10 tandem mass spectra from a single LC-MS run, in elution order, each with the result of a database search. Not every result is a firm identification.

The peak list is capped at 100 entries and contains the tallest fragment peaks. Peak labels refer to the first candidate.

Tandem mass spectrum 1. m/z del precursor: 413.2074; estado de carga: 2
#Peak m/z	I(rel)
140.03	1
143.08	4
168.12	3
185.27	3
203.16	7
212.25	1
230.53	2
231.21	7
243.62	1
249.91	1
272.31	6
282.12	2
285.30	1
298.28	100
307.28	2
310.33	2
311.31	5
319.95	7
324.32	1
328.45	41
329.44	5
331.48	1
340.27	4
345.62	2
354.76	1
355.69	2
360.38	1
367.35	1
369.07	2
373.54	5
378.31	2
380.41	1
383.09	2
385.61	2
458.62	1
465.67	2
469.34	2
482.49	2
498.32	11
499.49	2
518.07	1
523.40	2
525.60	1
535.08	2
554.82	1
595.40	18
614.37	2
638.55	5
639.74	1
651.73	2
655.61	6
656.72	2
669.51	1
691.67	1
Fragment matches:
272.31  y2 +PR
498.32  y4 +PE
595.40  y5 +P
298.28  y5^2+
231.21  b2 +TE
328.45  b3 +P
310.33  b3-H2O
203.16  a2
499.49  y4 13C
Proposed peptide: TEPPEPR
Estimated confidence: doubtful

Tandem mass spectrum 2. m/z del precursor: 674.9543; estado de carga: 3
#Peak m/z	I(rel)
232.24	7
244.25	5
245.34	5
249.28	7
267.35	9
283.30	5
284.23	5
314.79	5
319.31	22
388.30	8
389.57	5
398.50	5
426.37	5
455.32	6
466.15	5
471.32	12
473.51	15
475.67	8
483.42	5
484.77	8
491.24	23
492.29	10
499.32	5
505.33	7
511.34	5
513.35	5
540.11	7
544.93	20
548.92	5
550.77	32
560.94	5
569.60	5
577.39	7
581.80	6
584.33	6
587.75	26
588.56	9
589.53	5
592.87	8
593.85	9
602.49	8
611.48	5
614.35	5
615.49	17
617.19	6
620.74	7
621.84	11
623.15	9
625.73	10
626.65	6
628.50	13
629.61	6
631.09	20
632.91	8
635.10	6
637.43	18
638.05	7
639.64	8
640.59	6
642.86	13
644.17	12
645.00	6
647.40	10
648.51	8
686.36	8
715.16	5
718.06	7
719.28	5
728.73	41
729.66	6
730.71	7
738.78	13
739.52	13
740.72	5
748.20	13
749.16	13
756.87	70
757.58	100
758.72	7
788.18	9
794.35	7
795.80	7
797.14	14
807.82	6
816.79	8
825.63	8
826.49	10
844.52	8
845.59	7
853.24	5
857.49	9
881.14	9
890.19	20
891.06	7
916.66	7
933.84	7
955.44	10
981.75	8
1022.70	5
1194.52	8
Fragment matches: none
Proposed peptide: no reliable match

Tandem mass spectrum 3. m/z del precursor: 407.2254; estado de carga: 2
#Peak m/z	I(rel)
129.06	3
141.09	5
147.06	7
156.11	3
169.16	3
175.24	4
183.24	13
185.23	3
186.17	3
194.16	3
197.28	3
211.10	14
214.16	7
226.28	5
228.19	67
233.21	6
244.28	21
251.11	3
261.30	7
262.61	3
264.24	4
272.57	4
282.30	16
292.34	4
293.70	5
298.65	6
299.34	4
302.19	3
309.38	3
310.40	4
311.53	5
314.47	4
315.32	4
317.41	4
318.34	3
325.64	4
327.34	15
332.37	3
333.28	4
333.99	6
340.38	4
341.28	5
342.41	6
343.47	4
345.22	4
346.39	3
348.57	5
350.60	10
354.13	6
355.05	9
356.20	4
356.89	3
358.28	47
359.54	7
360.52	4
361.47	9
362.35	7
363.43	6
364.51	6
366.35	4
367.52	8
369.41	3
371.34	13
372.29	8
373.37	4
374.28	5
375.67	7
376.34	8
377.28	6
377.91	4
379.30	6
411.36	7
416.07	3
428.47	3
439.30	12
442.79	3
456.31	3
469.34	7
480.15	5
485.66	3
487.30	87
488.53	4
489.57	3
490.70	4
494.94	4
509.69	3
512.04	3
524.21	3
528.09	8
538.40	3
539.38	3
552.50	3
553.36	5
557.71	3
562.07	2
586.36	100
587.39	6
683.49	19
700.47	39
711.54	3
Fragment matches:
244.28  y2 +PK
358.28  y3 +N
487.30  y4 +E
586.36  y5 +V
700.47  y6 +N
350.60  y6^2+
228.19  b2 +LN
327.34  b3 +V
456.31  b4 +E
469.34  y4-H2O
683.49  y6-NH3
211.10  b2-NH3
439.30  b4-NH3
553.36  b5-NH3
587.39  y5 13C
Proposed peptide: LNVENPK
Estimated confidence: fairly confident

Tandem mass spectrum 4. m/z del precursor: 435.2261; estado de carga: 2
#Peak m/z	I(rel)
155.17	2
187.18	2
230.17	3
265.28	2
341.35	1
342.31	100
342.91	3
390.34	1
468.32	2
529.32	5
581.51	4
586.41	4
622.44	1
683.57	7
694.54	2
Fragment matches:
529.32  y5
265.28  y5^2+
586.41  y6 +G
683.57  y7 +P
342.31  y7^2+
187.18  b2 +GE
Proposed peptide: GEPGPSGLR
Estimated confidence: fairly confident

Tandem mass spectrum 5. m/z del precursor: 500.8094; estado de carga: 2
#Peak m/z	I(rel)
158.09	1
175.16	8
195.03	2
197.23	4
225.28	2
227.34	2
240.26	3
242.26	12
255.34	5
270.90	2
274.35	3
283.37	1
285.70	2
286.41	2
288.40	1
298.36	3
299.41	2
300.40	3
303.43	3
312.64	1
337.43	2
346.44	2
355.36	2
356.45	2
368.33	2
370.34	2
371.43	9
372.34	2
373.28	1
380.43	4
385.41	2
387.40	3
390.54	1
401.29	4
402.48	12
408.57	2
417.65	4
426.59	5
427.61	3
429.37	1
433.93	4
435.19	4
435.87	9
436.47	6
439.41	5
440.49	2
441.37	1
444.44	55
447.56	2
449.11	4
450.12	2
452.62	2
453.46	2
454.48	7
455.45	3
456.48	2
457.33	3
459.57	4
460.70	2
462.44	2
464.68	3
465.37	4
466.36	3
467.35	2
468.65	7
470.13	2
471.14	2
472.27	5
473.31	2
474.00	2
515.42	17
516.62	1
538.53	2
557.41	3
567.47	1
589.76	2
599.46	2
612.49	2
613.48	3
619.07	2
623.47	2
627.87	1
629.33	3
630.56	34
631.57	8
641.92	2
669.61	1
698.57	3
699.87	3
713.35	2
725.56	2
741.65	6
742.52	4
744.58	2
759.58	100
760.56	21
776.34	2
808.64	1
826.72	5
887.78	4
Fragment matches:
175.16  y1 +R
303.43  y2 +K
402.48  y3 +V
515.42  y4 +I
630.56  y5 +D
759.58  y6 +E
887.78  y7 +K
444.44  y7^2+
242.26  b2 +IK
371.43  b3 +E
698.57  b6 +DIV
826.72  b7 +K
385.41  y3-NH3
613.48  y5-NH3
741.65  y6-H2O
225.28  b2-NH3
372.34  b3 13C
516.62  y4 13C
631.57  y5 13C
760.56  y6 13C
Proposed peptide: IKEDIVKR
Estimated confidence: fairly confident

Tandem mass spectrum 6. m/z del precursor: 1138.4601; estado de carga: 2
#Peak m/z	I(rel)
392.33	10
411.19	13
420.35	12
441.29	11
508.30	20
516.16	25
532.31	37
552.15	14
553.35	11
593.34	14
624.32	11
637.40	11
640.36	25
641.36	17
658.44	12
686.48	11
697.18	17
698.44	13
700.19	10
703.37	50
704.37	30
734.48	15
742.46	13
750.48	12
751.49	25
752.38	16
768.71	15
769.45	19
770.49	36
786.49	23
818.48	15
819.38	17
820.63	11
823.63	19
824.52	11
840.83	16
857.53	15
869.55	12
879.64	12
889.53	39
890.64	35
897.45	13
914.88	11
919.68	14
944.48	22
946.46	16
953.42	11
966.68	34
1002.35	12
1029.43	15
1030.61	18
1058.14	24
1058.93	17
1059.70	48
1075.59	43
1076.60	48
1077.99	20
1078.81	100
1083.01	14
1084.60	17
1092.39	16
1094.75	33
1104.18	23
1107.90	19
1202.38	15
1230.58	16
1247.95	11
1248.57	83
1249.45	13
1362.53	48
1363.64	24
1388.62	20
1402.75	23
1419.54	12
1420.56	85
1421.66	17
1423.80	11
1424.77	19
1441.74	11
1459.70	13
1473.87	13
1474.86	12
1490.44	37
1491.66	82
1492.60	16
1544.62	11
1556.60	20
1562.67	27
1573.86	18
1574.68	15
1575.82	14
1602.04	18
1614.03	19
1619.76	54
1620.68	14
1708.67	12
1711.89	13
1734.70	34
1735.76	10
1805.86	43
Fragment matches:
532.31  y5
703.37  y7 +GN
818.48  y8 +D
889.53  y9 +A
1075.59  y10 +W
624.32  y12^2+ +GD
1362.53  y13 +D
1419.54  y14 +G
1490.44  y15 +A
953.42  y20^2+
658.44  b7
786.49  b9 +GA
857.53  b10 +A
1029.43  b12 +GD
1573.86  b17
1230.58  y12-NH3
1544.62  y16-NH3
640.36  b7-H2O
698.44  b8-NH3
769.45  b9-NH3
897.45  b11-NH3
1556.60  b17-NH3
704.37  y7 13C
1363.64  y13 13C
1574.68  b17 13C
Proposed peptide: AANNTADGAAGDGDWADGNGNADR
Estimated confidence: fairly confident

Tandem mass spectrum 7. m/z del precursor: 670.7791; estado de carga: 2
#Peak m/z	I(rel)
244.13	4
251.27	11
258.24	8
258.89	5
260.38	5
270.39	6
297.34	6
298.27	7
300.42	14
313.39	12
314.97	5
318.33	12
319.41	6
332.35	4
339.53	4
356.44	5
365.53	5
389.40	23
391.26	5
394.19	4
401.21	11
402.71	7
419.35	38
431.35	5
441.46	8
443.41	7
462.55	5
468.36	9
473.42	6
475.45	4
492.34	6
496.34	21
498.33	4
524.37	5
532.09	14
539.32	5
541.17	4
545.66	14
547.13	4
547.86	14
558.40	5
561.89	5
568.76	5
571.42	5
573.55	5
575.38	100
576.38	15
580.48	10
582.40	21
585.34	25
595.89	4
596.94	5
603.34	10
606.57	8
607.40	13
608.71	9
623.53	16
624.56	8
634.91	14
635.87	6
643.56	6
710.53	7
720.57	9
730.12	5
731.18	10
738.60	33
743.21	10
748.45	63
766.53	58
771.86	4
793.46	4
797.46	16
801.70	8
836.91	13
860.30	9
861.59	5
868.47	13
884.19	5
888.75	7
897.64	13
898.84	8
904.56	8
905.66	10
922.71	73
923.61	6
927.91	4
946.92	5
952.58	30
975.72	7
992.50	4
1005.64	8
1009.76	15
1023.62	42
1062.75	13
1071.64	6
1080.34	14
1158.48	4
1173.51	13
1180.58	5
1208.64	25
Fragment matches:
318.33  y3 +GQN
389.40  y4 +A
575.38  y5 +W
738.60  y6 +Y
922.71  y8 +PS
1009.76  y9 +S
332.35  b3 +[Gln->pyro-Glu]-QGY
419.35  b4 +S
603.34  b6 +PS
766.53  b7 +Y
952.58  b8 +W
1023.62  b9 +A
1208.64  b11 +GQ
558.40  y5-NH3
904.56  y8-H2O
498.33  b5-H2O
585.34  b6-H2O
748.45  b7-H2O
1005.64  b9-H2O
391.26  a4
576.38  y5 13C
923.61  y8 13C
Proposed peptide: [Gln->pyro-Glu]-QGYSPSYWAGQN
Estimated confidence: confident

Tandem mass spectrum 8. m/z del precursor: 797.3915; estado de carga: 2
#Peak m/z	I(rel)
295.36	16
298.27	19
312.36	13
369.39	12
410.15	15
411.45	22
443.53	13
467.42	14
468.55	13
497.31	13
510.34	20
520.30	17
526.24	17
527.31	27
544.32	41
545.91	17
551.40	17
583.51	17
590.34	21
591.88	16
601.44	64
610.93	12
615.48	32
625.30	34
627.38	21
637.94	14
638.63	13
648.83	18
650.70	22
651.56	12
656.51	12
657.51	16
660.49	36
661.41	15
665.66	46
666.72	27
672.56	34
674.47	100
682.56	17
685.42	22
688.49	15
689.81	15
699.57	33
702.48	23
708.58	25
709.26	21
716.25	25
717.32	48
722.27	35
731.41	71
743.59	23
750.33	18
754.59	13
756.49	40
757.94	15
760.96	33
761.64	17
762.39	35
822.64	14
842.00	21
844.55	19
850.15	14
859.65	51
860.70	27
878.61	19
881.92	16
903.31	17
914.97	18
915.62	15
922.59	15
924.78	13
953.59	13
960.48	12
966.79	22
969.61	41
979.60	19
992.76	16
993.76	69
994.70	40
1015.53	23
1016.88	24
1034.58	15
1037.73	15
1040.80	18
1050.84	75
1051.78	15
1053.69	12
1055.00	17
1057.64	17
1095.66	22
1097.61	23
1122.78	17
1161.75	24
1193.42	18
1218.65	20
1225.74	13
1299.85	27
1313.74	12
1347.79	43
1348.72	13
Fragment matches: none
Proposed peptide: none found

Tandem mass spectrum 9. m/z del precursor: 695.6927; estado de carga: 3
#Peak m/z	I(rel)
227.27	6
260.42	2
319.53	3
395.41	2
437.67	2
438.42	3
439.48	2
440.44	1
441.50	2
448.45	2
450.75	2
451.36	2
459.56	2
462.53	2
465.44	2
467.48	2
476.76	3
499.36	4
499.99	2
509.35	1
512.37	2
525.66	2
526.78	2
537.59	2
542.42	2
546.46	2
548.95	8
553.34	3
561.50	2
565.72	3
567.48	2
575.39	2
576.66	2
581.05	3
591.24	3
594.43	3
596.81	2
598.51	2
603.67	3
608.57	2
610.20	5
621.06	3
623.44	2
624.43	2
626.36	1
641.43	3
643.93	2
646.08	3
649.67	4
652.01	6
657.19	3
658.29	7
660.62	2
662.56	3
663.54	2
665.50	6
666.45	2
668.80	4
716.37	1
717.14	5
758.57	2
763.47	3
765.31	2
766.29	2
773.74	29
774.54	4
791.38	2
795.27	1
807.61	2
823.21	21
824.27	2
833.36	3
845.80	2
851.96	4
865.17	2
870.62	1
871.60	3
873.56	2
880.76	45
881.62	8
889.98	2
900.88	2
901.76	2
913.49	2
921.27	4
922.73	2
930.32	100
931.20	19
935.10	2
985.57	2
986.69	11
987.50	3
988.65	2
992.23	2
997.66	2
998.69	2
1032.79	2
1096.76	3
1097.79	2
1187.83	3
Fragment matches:
594.43  y10^2+
773.74  y13^2+ +NED
823.21  y14^2+ +V
548.95  y14^3+
880.76  y15^2+ +D
930.32  y16^2+ +V
986.69  y17^2+ +L
227.27  b2 +LL
Proposed peptide: LLVDVNEDSLSPEELKER
Estimated confidence: confident

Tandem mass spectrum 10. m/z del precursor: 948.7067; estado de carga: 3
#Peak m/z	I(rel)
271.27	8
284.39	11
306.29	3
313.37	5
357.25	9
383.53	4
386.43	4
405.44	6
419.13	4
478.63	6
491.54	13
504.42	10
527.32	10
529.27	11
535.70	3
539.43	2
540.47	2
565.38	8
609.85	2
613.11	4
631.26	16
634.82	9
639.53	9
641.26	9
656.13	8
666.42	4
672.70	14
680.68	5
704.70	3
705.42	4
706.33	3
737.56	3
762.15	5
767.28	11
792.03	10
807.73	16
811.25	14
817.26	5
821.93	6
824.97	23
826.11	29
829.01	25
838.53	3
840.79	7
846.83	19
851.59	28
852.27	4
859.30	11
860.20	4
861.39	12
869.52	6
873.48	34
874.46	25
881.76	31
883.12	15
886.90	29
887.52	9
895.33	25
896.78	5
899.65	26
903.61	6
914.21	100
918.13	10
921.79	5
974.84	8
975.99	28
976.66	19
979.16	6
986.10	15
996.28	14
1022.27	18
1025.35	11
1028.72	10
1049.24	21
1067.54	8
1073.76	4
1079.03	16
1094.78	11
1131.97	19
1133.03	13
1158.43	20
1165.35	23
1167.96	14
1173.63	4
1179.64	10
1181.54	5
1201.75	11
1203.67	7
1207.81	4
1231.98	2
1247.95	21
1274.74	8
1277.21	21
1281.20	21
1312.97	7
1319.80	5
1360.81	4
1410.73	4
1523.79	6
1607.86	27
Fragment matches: none
Proposed peptide: unidentified

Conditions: The sample was sourced from Drosophila melanogaster. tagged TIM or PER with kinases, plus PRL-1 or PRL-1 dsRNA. S2 cells transfected with kinases, tagged TIM/PER and PRL-1 or PRL-1 dsRNA; copper induction, MG132 and cycloheximide; immunoprecipitation, SDS-PAGE band excision, in-gel digestion; LTQ Orbitrap Elite phosphosite identification (Proteome Discoverer msf results). Sample conditions: strain: S2; material: cells, immunoprecipitated gel band. The digest was prepared with trypsin. Fragmentation was carried out by CID, with LTQ Orbitrap Elite as the instrument. Fragment tolerance: 0.5 m/z.